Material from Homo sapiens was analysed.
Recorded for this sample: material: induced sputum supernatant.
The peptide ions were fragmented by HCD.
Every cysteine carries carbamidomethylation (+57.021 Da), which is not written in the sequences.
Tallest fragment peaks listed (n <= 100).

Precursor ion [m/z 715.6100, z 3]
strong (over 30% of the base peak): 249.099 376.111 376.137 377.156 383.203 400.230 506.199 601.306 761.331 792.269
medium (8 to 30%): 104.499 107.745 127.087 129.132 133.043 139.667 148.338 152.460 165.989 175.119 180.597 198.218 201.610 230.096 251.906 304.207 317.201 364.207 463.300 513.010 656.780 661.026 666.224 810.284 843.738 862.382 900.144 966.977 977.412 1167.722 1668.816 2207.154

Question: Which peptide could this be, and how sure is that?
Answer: (pyro)-QHQECGSPCTDTCSNPQR (confidence 99%)

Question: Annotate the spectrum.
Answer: immonium C(cam) = 133.043, y1 = 175.119, b2 = 249.099, b3 = 377.156, y3-NH3 = 383.203, y3 = 400.230, b4 = 506.199, y5 = 601.306, b5 = 666.224, y6 = 761.331, b7-H2O = 792.269, b7 = 810.284, y7 = 862.382, y8 = 977.412

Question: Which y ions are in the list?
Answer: y1, y3, y5, y6, y7 and y8.

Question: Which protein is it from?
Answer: Mucin-5B (MUC5B, Q9HC84), residues 334 to 351.

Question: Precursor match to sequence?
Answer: -1.1 ppm, based on a calculated m/z of 715.6108.